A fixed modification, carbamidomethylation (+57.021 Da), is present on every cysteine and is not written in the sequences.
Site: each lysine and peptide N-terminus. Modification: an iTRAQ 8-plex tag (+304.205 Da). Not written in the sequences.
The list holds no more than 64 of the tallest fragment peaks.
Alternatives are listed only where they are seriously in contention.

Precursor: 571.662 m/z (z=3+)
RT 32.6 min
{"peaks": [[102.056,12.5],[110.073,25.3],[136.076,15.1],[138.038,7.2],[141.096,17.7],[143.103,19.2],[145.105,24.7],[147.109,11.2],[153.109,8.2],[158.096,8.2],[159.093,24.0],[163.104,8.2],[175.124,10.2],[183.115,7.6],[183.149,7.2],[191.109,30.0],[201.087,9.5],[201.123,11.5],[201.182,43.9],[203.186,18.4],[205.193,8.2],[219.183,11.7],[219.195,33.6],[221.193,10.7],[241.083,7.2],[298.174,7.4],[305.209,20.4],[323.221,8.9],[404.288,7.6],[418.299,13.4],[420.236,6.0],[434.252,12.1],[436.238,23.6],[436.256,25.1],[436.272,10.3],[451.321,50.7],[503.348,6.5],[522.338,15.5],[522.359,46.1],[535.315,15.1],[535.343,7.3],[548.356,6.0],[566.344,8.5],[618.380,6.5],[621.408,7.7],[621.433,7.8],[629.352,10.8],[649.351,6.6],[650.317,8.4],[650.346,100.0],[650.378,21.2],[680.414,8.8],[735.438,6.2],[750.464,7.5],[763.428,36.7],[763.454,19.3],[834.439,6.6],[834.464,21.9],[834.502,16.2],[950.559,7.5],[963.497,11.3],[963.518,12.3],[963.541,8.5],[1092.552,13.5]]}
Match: MVDLAEEVAK
Posterior probability: 99%
Close rivals: n/a
Modifications: only the fixed ones; Calculated monoisotopic mass: 1711.9640 Da; Bond coverage: 9 of 9; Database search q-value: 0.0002; Protein match: E1 ubiquitin-activating enzyme (Ahy_A07g032472, A0A445C6Y4); Residues: 1143-1152; Measured neutral mass: 1711.964 Da
Annotation:
451.321,y1
522.359,y2
621.433,y3
750.464,y4
950.559,y6
436.256,b1
535.315,b2
650.346,b3
763.428,b4
834.464,b5
963.518,b6
1092.552,b7
735.438,a4
102.056,imm. E

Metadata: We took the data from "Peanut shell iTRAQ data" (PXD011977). The sample originates from Arachis hypogaea. Conditions of this sample: run type: fraction series; material: shell; extract: high-pH reversed-phase peptide fraction; itraq channels: mixed treatment conditions. The protein sample was treated with trypsin for digestion. Source instrument: TripleTOF 5600.